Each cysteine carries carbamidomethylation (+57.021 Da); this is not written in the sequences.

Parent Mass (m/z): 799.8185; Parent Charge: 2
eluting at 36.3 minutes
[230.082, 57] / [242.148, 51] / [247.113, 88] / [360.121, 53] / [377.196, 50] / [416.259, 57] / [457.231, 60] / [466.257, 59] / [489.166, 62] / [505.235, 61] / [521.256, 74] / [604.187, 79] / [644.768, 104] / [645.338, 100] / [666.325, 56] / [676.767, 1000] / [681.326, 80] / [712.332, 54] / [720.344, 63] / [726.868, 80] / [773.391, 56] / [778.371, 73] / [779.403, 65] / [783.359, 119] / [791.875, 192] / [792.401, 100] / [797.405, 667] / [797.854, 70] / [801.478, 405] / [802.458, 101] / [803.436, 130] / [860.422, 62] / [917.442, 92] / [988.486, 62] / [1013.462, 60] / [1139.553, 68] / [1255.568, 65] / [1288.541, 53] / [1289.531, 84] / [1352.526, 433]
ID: VM[Oxidation]PM[Oxidation]DEDGWEMAR
Match confidence: low
Precursor neutral mass: 1597.622 Da
What each peak is:
676.767,y11 2+
1352.526,y11
644.768,y11-CH4SO 2+
247.113,b2
604.187,PM[Oxidation]DED internal
489.166,PM[Oxidation]DE internal
360.121,PM[Oxidation]D internal
377.196,y3

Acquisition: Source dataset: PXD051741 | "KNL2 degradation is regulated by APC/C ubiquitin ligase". Organism(s): Arabidopsis thaliana. The sample: extract: IgG bead affinity purification, in-gel tryptic digest. Enzyme: trypsin. Measured on maXis.